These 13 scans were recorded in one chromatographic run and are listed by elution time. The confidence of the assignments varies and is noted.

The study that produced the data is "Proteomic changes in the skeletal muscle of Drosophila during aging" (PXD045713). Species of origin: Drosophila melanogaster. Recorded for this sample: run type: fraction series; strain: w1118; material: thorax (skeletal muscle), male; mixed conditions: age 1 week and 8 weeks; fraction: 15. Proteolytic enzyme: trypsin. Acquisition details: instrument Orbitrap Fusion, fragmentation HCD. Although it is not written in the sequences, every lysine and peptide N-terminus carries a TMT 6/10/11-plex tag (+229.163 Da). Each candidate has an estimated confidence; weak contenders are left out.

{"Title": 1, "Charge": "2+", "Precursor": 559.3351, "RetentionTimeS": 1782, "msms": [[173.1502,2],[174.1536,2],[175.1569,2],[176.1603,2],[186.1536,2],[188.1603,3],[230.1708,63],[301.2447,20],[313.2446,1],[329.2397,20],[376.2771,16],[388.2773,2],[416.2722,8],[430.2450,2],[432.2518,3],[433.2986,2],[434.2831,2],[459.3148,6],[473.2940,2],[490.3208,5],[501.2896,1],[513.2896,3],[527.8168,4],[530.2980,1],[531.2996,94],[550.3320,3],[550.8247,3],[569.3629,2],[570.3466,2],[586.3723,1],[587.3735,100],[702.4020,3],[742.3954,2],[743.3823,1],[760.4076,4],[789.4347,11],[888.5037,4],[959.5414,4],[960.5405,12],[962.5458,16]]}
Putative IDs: unknown

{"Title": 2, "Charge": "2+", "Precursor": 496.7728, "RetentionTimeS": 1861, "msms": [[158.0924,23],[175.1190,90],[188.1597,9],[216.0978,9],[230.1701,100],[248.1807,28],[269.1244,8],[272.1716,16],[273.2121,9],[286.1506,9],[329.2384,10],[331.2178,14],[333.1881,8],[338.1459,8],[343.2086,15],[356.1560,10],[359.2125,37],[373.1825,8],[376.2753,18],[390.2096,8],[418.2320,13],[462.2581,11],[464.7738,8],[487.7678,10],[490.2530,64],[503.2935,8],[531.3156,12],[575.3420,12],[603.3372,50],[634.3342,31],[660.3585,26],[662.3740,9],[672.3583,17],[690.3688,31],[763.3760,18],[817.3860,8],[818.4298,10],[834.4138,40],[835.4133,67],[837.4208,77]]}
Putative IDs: {"GMIEASR": 0.55}
Matched peaks: y1-NH3 at 158.0924, y1 at 175.1190, tag ion at 230.1701, y3 at 333.1881, b2 at 418.2320, p-H2O++ at 487.7678, b3 at 531.3156, b4 at 660.3585, b6 at 818.4298

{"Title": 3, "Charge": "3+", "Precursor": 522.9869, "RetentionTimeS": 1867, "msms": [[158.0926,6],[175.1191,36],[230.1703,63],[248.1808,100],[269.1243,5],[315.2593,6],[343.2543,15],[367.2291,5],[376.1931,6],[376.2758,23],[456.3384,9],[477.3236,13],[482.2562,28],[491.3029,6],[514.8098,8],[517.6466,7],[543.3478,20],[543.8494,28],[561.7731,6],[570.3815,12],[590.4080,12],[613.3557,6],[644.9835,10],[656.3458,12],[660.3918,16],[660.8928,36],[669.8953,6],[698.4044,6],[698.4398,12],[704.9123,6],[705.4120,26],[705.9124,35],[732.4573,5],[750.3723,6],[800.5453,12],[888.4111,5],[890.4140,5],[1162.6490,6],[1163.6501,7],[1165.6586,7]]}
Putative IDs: {"HDERPILTK": 0.85}
Matched peaks: tag ion at 230.1703, b1 at 367.2291, y1 at 376.2758, y2 at 477.3236, b2 at 482.2562, y7++ at 543.3478, y3 at 590.4080, b4-NH3 at 750.3723, y5 at 800.5453

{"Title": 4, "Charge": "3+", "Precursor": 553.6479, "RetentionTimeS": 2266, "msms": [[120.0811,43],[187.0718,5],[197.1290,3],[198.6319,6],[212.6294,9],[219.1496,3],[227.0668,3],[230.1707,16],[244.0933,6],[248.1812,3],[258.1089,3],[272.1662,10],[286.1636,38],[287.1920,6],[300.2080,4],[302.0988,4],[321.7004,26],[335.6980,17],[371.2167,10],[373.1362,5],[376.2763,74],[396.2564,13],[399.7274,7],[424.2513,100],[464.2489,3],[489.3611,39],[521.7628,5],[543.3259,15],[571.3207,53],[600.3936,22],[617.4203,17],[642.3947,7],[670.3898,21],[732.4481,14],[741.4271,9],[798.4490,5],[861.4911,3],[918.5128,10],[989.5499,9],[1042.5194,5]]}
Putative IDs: {"LGQHFDDQLK": 0.65}
Matched peaks: imm. F at 120.0811, tag ion at 230.1707, y1 at 376.2763, b6++ at 464.2489, y2 at 489.3611, b7++ at 521.7628, y3-NH3 at 600.3936, y3 at 617.4203, y4 at 732.4481, b7 at 1042.5194

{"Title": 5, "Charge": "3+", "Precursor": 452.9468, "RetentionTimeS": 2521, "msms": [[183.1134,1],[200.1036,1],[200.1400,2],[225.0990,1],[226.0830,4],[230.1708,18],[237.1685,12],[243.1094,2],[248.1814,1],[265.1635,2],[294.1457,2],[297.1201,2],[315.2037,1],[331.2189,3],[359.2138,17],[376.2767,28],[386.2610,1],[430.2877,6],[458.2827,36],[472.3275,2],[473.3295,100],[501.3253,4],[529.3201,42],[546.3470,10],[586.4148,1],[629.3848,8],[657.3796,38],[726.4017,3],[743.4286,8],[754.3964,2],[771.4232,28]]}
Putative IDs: none found

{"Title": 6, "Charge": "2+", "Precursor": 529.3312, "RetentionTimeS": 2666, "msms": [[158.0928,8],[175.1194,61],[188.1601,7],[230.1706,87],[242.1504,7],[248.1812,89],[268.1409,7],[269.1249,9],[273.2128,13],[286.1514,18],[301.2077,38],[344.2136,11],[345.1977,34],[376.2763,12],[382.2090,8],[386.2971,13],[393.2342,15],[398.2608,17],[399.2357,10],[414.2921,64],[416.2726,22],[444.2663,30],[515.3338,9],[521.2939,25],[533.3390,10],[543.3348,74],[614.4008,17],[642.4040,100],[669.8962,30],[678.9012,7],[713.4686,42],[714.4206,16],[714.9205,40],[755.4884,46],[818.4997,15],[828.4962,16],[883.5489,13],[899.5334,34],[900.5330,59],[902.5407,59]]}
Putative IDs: {"DVVVLQR": 0.95}
Matched peaks: y1-NH3 at 158.0928, y1 at 175.1194, tag ion at 230.1706, int LQ at 242.1504, y2-NH3 at 286.1514, b1 at 345.1977, y3-NH3 at 399.2357, a2 at 416.2726, b2 at 444.2663, y4 at 515.3338, b3 at 543.3348, y5 at 614.4008, b4 at 642.4040, y6 at 713.4686, b5 at 755.4884, b6 at 883.5489

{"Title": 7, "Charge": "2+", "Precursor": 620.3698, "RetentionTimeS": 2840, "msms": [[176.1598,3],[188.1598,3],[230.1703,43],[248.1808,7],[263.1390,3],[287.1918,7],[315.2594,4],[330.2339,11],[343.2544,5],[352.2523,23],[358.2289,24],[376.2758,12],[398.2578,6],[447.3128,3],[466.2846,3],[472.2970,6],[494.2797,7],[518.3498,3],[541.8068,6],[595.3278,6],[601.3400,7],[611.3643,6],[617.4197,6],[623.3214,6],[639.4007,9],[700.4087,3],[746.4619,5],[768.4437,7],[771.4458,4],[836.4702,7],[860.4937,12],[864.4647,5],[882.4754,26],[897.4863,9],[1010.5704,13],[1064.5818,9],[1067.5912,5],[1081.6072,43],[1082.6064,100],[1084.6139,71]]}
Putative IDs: {"LDTYAAK": 0.60}
Matched peaks: tag ion at 230.1703, a1 at 315.2594, b1 at 343.2544, y1 at 376.2758, y2 at 447.3128, y3 at 518.3498, p-H2O++ at 611.3643, a6 at 836.4702, b6 at 864.4647, y6 at 897.4863

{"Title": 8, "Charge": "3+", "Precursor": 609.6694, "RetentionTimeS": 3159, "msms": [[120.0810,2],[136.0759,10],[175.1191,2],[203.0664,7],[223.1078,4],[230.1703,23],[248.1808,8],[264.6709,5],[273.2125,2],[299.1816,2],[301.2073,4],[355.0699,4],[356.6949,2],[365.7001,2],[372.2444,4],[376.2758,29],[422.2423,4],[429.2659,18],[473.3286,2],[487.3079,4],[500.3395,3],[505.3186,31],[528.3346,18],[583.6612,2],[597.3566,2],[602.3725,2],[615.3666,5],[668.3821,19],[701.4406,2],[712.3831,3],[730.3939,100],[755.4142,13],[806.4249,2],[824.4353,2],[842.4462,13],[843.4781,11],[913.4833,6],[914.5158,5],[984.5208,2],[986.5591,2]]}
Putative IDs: {"QLGEMVPLDQLAQR": 0.35}
Matched peaks: y1 at 175.1191, y6-H2O++ at 356.6949, y6++ at 365.7001, y7++ at 422.2423, y4 at 487.3079, a3 at 500.3395, b3 at 528.3346, y5 at 615.3666, y6-H2O at 712.3831, y6 at 730.3939, y7 at 843.4781

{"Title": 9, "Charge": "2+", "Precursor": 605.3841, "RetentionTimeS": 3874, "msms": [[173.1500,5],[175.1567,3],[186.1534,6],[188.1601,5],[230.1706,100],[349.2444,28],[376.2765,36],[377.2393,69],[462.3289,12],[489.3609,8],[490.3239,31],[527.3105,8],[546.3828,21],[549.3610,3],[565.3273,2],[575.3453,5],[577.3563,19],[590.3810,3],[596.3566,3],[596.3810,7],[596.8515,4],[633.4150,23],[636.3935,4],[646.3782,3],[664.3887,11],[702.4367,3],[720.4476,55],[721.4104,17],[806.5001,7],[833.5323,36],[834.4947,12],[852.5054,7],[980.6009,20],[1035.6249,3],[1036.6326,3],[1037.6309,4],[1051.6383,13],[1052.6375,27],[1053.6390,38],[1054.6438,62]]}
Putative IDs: {"FLSGSLK": 0.25, "LFSSGLK": 0.05}
Matched peaks for the first candidate: tag ion at 230.1706, a1 at 349.2444, y1 at 376.2765, b1 at 377.2393, a2 at 462.3289, y2 at 489.3609, b2 at 490.3239, a3 at 549.3610, b3 at 577.3563, p-H2O++ at 596.3810, y4 at 633.4150, y5-H2O at 702.4367, y5 at 720.4476, b5 at 721.4104, a6 at 806.5001, y6 at 833.5323, b6 at 834.4947

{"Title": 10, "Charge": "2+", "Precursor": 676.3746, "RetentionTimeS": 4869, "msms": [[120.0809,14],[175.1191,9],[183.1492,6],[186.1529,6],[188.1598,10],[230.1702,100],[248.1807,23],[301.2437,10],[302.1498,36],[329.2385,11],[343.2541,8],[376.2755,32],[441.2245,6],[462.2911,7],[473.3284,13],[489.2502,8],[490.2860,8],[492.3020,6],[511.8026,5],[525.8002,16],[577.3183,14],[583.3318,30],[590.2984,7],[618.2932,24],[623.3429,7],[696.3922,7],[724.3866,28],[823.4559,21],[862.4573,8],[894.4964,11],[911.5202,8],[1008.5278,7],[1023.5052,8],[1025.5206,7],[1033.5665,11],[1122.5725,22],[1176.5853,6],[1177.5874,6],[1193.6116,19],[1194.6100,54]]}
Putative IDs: {"VYMPFGVGPR": 0.60}
Matched peaks: imm. F at 120.0809, y1 at 175.1191, tag ion at 230.1702, a1 at 301.2437, b1 at 329.2385, b2 at 492.3020, b3 at 623.3429, y9 at 1023.5052

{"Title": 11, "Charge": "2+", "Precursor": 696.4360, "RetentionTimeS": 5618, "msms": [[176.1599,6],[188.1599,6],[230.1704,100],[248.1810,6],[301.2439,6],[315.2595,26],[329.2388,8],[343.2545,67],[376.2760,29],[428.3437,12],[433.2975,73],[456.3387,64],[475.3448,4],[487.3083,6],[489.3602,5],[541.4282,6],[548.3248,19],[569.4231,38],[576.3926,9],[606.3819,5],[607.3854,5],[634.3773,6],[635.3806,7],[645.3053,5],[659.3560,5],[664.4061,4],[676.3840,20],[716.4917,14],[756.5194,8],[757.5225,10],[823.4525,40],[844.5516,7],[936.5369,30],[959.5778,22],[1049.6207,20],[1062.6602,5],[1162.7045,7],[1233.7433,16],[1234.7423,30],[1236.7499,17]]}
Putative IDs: {"LIIFGNEK": 0.90}
Matched peaks: tag ion at 230.1704, a1 at 315.2595, b1 at 343.2545, y1 at 376.2760, a2 at 428.3437, b2 at 456.3387, y2-H2O at 487.3083, a3 at 541.4282, b3 at 569.4231, y4-NH3 at 659.3560, y4 at 676.3840, b4 at 716.4917, y5 at 823.4525, y6 at 936.5369, y7 at 1049.6207

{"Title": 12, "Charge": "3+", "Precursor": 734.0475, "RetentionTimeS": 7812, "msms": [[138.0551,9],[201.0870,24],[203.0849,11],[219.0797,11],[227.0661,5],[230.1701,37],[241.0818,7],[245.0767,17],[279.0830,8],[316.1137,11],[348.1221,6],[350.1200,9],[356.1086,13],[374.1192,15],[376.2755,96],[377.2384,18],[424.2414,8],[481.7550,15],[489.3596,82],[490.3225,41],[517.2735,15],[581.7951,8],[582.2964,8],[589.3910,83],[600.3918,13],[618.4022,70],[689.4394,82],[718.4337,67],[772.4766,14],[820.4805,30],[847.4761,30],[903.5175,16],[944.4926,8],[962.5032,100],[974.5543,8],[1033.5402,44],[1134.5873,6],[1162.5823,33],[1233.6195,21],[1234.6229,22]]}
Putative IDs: {"FLVEEDAEAM[Oxidation]MAELK": 0.98}
Matched peaks: int AE at 201.0870, int MA at 203.0849, int AM[Oxidation] at 219.0797, int ED-H2O at 227.0661, tag ion at 230.1701, int ED at 245.0767, int M[Oxidation]M at 279.0830, int EDA at 316.1137, int EAM[Oxidation] at 348.1221, int AM[Oxidation]M at 350.1200, int EED-H2O at 356.1086, int EED at 374.1192, y1 at 376.2755, b1 at 377.2384, y2 at 489.3596, b2 at 490.3225, b3 at 589.3910, y3-H2O at 600.3918, y3 at 618.4022, y4 at 689.4394, b4 at 718.4337, y5 at 820.4805, b5 at 847.4761, y6-CH4SO at 903.5175, b6-H2O at 944.4926, b6 at 962.5032, y7-CH4SO at 974.5543, b7 at 1033.5402, a8 at 1134.5873, b8 at 1162.5823, b9 at 1233.6195, b9 isotope at 1234.6229

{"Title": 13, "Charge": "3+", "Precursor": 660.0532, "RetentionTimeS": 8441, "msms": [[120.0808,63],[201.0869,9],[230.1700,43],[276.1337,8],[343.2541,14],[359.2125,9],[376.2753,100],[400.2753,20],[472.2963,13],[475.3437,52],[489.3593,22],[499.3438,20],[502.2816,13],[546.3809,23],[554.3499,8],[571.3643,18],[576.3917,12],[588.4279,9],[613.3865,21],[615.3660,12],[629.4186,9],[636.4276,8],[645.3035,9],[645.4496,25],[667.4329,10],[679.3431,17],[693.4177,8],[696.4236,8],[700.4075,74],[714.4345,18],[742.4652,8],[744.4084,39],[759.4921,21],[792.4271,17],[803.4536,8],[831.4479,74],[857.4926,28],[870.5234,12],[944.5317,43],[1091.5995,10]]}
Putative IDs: {"EIVEMLFQNGLVK": 0.99}
Matched peaks: imm. F at 120.0808, tag ion at 230.1700, int FQ at 276.1337, b1 at 359.2125, y1 at 376.2753, b2 at 472.2963, y2 at 475.3437, b3 at 571.3643, y3 at 588.4279, y4 at 645.4496, b4 at 700.4075, y5-NH3 at 742.4652, y5 at 759.4921, a5 at 803.4536, b5 at 831.4479, y6-NH3 at 870.5234, b6 at 944.5317, b7 at 1091.5995